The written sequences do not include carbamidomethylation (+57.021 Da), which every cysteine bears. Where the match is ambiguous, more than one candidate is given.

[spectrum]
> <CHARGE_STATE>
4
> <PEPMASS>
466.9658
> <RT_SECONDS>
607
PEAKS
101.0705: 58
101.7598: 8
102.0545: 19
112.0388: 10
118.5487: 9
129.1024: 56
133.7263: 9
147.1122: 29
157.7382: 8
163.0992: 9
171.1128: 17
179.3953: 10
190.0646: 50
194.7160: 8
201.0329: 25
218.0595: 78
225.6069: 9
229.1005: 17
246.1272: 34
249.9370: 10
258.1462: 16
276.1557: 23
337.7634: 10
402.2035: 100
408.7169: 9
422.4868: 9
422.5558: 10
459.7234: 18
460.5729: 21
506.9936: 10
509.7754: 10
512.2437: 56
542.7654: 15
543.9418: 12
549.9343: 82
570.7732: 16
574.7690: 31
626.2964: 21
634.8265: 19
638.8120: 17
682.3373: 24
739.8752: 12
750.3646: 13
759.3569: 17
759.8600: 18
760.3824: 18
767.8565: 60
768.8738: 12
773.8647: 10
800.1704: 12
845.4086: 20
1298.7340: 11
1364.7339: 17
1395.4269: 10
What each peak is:
ion	m/z
y6^2+	402.2035
y14^3+	549.9343
b2	218.0595
y13^2+	767.8565
immonium Q	101.0705
y1-18	129.1024
y13^3+	512.2437
a2	190.0646
y9^2+	574.7690
y1	147.1122
y11^2+	682.3373
y2	276.1557
immonium E	102.0545
y7^2+	459.7234
y13-17^2+ isotope	759.8600
y10^2+	638.8120
y13-17^2+	759.3569
internal-LG	171.1128
y2-18	258.1462
Top hit: GCLGNSKTEDQRNEEK - 0.99
Modified residues: only the fixed ones
Elemental formula: C72H121N25O31S
Calculated mass: 1863.8381 Da
Precursor mass error: -2.1 ppm
Backbone bonds with an ion: 9 of 15
Order not fixed by the main ion series: G1-C2, G4-N5, T8-E9, Q11-E14

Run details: Taxon: Homo sapiens. The digest was prepared with trypsin. The data were collected using HCD fragmentation.